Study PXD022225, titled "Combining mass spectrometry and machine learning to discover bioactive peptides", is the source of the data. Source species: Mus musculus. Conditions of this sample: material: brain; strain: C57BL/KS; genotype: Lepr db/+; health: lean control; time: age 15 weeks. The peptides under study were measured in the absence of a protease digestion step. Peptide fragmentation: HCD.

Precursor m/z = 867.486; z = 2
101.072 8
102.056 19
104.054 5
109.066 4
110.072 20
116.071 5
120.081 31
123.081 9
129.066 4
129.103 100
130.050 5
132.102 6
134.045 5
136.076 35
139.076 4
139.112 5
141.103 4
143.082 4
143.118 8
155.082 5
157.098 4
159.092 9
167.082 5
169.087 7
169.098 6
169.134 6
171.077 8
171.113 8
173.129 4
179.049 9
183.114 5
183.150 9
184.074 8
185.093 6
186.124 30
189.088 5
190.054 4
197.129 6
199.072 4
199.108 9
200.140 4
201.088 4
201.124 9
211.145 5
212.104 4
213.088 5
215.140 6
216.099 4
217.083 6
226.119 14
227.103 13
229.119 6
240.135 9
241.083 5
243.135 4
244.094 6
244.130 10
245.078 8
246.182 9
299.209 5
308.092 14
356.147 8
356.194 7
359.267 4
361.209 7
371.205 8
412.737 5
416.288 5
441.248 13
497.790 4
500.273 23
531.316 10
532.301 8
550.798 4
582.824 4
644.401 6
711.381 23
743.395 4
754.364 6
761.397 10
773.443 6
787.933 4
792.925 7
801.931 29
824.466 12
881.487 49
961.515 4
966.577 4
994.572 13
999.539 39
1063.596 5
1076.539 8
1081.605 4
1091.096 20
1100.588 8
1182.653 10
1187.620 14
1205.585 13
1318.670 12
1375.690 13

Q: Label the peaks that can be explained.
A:
  102.06 immonium E
  132.10 y(1)
  136.08 immonium Y
  359.27 y(3)
  371.21 b(3)
  416.29 y(4)
  761.40 b(7)
  773.44 y(7)
  792.93 b(15)-H2O 2+
  801.93 b(15) 2+
  961.52 b(9)
  1076.54 b(10)
  1205.59 b(11)
  1318.67 b(12)
  1375.69 b(13)

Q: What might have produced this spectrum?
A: {"RVDYAGVTVDELGKVL": "confident"}

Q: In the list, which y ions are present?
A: y1, y3, y4 and y7.

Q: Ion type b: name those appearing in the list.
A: b3, b7, b9, b10, b11, b12, b13 and b15.

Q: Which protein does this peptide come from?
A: Phosphatidylethanolamine-binding protein 1 (Pebp1, P70296), residues 26 to 41.

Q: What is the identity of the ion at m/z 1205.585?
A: The signal at m/z 1205.585 is annotated b(11): the first 11 residues (RVDYAGVTVDE), charge 1+.